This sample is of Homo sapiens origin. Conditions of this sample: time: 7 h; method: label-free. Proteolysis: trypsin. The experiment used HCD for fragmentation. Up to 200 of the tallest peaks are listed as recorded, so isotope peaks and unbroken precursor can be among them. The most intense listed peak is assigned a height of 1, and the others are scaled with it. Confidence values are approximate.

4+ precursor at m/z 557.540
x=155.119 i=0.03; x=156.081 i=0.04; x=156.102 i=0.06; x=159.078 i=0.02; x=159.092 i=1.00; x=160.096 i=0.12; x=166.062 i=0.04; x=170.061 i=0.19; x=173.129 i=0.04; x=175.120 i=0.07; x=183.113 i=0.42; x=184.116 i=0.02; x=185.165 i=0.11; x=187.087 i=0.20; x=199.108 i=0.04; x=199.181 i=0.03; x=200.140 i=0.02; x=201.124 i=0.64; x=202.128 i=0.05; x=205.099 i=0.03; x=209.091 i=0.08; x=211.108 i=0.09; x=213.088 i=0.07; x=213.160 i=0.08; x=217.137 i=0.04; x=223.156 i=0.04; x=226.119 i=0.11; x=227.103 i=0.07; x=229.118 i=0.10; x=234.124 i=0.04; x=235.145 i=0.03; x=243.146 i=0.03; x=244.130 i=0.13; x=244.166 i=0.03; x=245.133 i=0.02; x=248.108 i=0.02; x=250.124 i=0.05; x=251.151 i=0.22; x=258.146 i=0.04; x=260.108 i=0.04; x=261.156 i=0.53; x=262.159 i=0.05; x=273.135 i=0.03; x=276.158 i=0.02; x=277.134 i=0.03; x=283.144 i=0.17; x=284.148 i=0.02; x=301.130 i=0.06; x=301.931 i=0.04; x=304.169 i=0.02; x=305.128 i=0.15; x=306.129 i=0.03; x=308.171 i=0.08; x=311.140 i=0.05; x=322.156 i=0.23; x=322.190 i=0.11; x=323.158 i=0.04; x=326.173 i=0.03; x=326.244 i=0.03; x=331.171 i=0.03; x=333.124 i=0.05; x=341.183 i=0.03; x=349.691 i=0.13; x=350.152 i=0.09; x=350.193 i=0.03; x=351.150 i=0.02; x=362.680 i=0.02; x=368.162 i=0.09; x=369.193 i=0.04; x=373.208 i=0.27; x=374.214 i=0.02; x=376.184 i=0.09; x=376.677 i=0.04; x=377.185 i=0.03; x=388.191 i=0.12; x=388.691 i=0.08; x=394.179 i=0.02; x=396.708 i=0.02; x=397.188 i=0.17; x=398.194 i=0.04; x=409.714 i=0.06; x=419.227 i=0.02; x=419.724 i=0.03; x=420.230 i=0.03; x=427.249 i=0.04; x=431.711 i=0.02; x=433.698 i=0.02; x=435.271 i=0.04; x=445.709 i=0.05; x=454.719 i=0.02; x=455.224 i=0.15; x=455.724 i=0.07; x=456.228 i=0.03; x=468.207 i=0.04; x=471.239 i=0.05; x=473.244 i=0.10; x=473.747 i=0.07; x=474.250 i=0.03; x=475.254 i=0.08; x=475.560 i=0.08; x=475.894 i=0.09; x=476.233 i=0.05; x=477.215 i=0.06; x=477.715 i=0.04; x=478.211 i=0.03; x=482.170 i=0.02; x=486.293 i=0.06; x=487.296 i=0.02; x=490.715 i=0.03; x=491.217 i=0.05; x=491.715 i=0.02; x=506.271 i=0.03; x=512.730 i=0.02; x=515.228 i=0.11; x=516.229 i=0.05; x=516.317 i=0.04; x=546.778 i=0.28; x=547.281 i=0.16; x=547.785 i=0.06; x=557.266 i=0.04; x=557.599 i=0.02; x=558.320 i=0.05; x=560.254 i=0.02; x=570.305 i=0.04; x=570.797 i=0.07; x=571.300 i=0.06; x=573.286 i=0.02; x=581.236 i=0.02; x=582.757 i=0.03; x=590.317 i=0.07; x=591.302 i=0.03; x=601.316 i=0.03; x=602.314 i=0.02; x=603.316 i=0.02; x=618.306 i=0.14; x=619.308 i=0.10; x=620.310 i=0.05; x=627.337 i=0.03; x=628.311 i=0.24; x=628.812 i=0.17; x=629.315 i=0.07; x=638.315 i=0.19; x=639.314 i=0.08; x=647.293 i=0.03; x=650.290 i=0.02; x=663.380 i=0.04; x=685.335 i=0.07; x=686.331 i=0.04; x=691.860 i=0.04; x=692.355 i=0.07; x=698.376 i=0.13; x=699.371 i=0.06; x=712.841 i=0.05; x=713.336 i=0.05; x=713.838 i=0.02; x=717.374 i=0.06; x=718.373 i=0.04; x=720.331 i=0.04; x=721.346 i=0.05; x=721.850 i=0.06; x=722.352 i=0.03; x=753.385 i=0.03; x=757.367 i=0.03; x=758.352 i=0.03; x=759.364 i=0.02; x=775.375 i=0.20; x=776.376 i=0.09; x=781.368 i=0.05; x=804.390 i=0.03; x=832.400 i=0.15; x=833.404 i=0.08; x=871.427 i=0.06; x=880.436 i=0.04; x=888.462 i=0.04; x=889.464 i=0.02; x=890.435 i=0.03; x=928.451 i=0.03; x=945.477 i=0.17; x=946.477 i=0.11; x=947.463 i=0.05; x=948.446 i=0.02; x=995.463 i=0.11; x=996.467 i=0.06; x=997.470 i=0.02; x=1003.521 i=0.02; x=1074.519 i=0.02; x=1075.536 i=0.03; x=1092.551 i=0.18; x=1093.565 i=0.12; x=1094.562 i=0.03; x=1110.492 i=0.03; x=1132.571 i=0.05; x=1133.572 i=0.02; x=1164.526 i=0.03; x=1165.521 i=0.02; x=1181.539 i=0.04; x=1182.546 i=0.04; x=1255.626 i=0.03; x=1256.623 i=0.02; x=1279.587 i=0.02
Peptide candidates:
1. LHAIIDPNHEIEFPDIPEK (prob. 0.90)
Modifications: none; Theoretical neutral mass: 2226.1321 Da; Intensity explained: 11%; Cleavages seen: 13 of 18; Organism: Homo sapiens
Fragment ions:
| m/z | ion |
|---|---|
| 223.156 | a2 |
| 251.151 | b2 |
| 258.146 | y2-H2O |
| 276.158 | y2 |
| 322.190 | b3 |
| 341.183 | y6-NH3^2+ |
| 349.691 | y6^2+ |
| 350.193 | y6^2+ isotope |
| 373.208 | y3 |
| 374.214 | y3 isotope |
| 435.271 | b4 |
| 486.293 | y4 |
| 487.296 | y4 isotope |
| 506.271 | b9^2+ |
| 570.797 | b10^2+ |
| 571.300 | b10^2+ isotope |
| 601.316 | y5 |
| 602.314 | y5 isotope |
| 627.337 | b11^2+ |
| 663.380 | b6 |
| 691.860 | b12^2+ |
| 698.376 | y6 |
| 871.427 | b15^2+ |
Probably co-isolated: EVWYFGLHYVDNK [z=3] - b2 229.118, y2 261.156, y3 376.184, y4 475.254, y5 638.315, y6 775.375, y7 888.462, y8 945.477, y9 1092.551